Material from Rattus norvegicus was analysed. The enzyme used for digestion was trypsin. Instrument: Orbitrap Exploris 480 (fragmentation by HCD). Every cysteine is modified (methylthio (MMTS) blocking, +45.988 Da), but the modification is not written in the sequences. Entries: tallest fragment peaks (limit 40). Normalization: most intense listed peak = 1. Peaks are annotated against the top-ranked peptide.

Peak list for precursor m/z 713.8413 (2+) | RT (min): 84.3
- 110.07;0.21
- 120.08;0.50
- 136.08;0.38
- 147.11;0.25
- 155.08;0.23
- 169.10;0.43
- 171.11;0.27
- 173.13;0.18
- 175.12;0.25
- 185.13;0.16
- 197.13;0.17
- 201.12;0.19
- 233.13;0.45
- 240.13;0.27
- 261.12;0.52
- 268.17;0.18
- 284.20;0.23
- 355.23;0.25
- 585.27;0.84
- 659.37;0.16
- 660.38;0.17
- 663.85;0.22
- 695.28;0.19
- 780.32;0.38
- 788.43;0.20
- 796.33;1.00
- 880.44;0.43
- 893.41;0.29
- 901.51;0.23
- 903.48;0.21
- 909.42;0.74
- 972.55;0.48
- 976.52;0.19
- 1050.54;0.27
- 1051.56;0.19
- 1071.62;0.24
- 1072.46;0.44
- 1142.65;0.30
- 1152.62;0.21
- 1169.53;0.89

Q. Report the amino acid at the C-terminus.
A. The residue is arginine (R).

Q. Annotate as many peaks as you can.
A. 175.12 [y1], 695.28 [y5], 796.33 [y6], 909.42 [y7], 1169.53 [y9], 585.27 [y9^2], 169.10 [b2-18], 240.13 [b3-18], 233.13 [int PY-28], 261.12 [int PY], 136.08 [Imm-Y]

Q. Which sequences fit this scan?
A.
#1 VSAPYITEECLR [99%]

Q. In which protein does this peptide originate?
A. Ubiquitin-protein ligase E3C (Ube3c, D3ZHB7), residues 386 to 397.

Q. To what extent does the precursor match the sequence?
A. m/z (calc) = 713.8389; error = +3.4 ppm.

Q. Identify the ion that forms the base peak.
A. m/z 796.33 is due to y6, that is, the last 6 residues (TEECLR), charge 1+.

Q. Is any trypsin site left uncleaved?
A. It has none.